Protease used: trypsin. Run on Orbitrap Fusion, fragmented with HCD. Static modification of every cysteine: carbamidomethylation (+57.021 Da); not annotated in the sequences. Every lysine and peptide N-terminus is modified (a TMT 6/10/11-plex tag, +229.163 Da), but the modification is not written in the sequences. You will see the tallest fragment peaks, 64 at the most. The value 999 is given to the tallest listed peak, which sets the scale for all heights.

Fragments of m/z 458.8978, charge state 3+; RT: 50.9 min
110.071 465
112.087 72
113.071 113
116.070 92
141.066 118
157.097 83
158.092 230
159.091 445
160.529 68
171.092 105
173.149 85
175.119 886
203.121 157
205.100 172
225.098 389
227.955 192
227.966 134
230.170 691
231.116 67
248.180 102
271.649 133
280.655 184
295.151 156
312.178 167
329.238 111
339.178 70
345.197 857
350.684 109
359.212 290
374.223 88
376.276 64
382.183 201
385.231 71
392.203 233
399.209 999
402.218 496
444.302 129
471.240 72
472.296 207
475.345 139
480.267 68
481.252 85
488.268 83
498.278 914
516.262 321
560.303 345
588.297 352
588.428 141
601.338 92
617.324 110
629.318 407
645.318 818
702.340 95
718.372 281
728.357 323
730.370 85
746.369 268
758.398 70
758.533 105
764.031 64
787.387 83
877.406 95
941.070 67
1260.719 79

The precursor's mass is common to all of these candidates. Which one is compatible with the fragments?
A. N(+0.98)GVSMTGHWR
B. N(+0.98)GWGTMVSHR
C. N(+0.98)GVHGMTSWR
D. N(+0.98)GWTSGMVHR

Pick B, N(+0.98)GWGTMVSHR.

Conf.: 0.99
Peak assignments: 110.071: Imm-H; 112.087: Imm-R-NH3; 158.092: y1-NH3; 159.091: Imm-W; 175.119: y1; 203.121: int. MV-CO; 225.098: int. SH; 230.170: cleaved tag; 231.116: int. MV; 295.151: y2-NH3; 312.178: y2; 345.197: b1; 374.223: a2; 382.183: y3-NH3; 399.209: y3; 402.218: b2; 480.267: y4-H2O; 481.252: y4-NH3; 498.278: y4; 560.303: a3; 588.297: b3; 617.324: a4; 629.318: y5; 645.318: b4; 718.372: a5; 728.357: b5-H2O; 730.370: y6; 746.369: b5; 787.387: y7; 877.406: b6